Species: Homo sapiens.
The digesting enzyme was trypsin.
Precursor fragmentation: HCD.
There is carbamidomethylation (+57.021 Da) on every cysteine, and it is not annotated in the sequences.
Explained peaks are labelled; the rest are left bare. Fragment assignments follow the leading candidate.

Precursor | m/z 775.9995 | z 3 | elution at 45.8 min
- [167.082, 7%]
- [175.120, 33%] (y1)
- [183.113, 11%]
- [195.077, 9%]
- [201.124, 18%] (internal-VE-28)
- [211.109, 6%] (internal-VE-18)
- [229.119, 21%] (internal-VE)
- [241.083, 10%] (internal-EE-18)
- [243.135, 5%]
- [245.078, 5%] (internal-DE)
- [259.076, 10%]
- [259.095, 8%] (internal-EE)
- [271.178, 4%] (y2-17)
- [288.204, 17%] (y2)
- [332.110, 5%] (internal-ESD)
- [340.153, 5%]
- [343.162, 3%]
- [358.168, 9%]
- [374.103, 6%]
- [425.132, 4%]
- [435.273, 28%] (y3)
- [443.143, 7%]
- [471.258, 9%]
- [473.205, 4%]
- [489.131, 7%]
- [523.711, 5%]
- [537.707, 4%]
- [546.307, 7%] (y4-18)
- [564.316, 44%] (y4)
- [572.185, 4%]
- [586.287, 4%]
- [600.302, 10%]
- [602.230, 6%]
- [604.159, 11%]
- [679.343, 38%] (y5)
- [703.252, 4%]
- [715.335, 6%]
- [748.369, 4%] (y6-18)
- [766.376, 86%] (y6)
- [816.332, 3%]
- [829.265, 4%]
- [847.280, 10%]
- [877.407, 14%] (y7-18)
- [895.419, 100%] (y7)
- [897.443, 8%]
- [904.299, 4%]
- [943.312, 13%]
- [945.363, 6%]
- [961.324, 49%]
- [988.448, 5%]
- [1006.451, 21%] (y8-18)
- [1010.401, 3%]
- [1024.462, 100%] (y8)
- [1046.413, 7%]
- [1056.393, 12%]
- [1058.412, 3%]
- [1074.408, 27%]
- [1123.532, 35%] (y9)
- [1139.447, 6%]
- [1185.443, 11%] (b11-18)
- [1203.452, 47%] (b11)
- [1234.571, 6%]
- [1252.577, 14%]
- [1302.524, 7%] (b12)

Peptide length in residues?
The peptide is 20 residues long.

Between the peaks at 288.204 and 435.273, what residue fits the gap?
Between the peaks lies a gap of 147.069, matching phenylalanine (F), for which the residue mass is 147.068.

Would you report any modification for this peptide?
Reportable modification: yes; acetylation on the N-terminus.

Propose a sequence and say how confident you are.
[Acetyl]-LMDDDANGDVDVEESDEFLR
Confidence: very high, 99%

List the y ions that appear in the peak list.
y1, y2, y3, y4, y5, y6, y7, y8 and y9.

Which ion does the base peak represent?
m/z 1024.462 = y8; the last 8 residues (EESDEFLR), charge 1+.

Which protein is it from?
Stromal interaction molecule 1 (STIM1, Q13586), residues 74 to 93.

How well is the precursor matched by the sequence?
Calculation gives m/z 775.9936, hence an error of +7.6 ppm.